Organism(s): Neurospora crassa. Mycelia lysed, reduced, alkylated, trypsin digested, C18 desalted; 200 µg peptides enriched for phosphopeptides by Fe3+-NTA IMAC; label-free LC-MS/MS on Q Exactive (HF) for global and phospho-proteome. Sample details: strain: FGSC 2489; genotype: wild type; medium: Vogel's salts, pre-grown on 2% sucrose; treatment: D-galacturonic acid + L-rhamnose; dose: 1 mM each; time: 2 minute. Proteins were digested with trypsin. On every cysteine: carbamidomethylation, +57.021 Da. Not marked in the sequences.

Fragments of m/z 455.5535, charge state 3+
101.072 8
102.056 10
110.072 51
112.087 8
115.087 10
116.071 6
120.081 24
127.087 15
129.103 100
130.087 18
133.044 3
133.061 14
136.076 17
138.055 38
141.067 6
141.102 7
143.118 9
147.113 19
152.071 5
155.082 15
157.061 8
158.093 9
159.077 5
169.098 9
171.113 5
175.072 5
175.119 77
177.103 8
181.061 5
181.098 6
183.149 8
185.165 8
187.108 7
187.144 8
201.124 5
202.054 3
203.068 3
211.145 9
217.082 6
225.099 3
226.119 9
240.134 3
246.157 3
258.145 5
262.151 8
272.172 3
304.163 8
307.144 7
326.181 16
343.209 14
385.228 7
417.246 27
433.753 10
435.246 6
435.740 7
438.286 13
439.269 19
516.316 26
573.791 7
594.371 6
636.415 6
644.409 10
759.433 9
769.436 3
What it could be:
1. AM[Oxidation]GSDQDKVIER | secure, 99%
Mods: oxidation on M2; Calculated mass: 1363.6402 Da; Error: -1.1 ppm; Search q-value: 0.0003; Observed mass: 1363.639 Da; Order taken from the database: A1-M2, G3-Q6
Labelled peaks: {"Q immonium": 101.072, "E immonium": 102.056, "R-NH3 immonium": 112.087, "b2-CH4SO": 155.082, "y1-NH3": 158.093, "y1": 175.119, "y2": 304.163, "y3": 417.246, "y7-H2O++": 435.246, "y7-NH3++": 435.740, "y4": 516.316, "y10++": 573.791, "y5": 644.409, "y6": 759.433}